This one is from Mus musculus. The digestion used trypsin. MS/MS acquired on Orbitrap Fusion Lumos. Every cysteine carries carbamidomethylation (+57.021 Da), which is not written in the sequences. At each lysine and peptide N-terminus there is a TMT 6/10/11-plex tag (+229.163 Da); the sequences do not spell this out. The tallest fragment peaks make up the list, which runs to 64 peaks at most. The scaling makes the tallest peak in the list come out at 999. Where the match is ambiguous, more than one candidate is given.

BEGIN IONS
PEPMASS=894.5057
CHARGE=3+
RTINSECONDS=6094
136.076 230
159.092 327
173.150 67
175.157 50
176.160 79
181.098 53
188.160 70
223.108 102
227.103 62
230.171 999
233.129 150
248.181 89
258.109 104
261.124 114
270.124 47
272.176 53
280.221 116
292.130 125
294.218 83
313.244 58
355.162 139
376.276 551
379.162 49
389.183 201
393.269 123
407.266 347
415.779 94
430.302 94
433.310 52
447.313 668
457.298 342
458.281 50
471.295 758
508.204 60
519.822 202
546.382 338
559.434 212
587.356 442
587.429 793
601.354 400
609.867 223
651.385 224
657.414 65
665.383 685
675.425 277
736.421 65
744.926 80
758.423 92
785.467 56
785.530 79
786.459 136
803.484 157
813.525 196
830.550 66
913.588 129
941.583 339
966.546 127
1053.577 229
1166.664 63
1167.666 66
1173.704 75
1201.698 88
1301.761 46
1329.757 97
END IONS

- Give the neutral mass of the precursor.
  The expression (m/z − 1.00728) × 3 evaluates to 2680.495 Da.

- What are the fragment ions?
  [(136.08, "imm Y"), (159.09, "imm W"), (227.10, "internal PE"), (230.17, "whole tag"), (233.13, "internal PY-CO"), (258.11, "internal EQ"), (261.12, "internal PY"), (292.13, "internal YQ"), (294.22, "b1(2+)"), (355.16, "internal PEQ"), (376.28, "y1"), (379.16, "internal SYQ"), (389.18, "internal QPY"), (407.27, "b3(2+)"), (447.31, "y2"), (471.30, "b4(2+)"), (508.20, "internal SYQE"), (519.82, "b5(2+)"), (546.38, "y3"), (559.43, "a1"), (587.43, "b1"), (601.35, "b6(2+)"), (657.41, "y4-H2O"), (665.38, "b7(2+)"), (675.43, "y4"), (758.42, "b8(2+)"), (785.47, "y5-H2O"), (785.53, "a3"), (786.46, "y5-NH3"), (803.48, "y5"), (813.53, "b3"), (913.59, "a4"), (941.58, "b4"), (966.55, "y6"), (1053.58, "y7"), (1166.66, "y8"), (1167.67, "y8 isotope"), (1173.70, "a6"), (1201.70, "b6"), (1301.76, "a7"), (1329.76, "b7")]

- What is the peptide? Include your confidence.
  KPEQPYQWLSYQEVAK (0.99)

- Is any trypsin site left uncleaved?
  Zero missed sites.

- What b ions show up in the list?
  b1, b3, b4, b5, b6, b7 and b8.